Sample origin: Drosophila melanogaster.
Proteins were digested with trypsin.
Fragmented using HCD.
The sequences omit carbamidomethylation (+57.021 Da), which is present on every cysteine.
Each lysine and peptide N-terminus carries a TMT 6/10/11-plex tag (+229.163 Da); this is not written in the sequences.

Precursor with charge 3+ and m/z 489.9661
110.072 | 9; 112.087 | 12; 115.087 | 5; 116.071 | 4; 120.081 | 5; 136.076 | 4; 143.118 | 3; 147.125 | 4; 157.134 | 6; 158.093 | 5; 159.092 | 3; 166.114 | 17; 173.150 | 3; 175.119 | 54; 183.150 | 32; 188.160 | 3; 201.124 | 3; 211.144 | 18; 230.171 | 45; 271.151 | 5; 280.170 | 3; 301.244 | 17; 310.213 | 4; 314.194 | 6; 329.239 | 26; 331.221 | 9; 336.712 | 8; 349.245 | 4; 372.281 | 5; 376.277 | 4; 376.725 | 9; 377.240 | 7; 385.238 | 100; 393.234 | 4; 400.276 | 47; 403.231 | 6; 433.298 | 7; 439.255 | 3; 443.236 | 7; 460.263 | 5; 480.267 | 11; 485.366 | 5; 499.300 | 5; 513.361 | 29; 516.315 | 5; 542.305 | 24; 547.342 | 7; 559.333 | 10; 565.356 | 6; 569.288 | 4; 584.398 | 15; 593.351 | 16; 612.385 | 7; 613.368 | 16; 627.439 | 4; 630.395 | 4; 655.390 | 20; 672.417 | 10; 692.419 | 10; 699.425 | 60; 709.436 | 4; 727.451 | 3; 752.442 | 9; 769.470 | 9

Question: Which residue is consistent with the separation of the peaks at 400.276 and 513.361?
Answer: Spacing 113.085 -> leucine or isoleucine (L/I), residue mass 113.084.

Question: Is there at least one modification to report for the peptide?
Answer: No, none to report.

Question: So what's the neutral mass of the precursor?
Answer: 1466.876 Da, from (m/z − 1.00728) × 3.

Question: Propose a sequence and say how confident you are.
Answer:
1. VAIADPLVERR [very high, 99%]

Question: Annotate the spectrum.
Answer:
175.12 y1
331.22 y2
166.11 y2++
460.26 y3
559.33 y4
280.17 y4++
672.42 y5
336.71 y5++
769.47 y6
385.24 y6++
329.24 b1
400.28 b2
513.36 b3
584.40 b4
699.43 b5
158.09 y1-NH3
314.19 y2-NH3
443.24 y3-NH3
542.31 y4-NH3
655.39 y5-NH3
752.44 y6-NH3
376.73 y6-NH3++
301.24 a1
372.28 a2
485.37 a3
183.15 int(PL-CO)
211.14 int(PL)
310.21 int(PLV)
439.26 int(PLVE)
112.09 immonium R-NH3
230.17 tag ion

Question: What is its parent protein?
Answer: Serrate RNA effector molecule homolog (Ars2, Q9V9K7), residues 544 to 554; it is shared, with other genes numbering 1.

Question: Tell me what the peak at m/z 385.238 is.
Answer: Ion: y6++. m/z: 385.238. Corresponds to the last 6 residues (PLVERR), charge 2+.

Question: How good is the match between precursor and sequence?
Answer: With a calculated m/z of 489.9663, the error comes to -0.5 ppm.

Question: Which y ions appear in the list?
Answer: y1, y2, y3, y4, y5 and y6.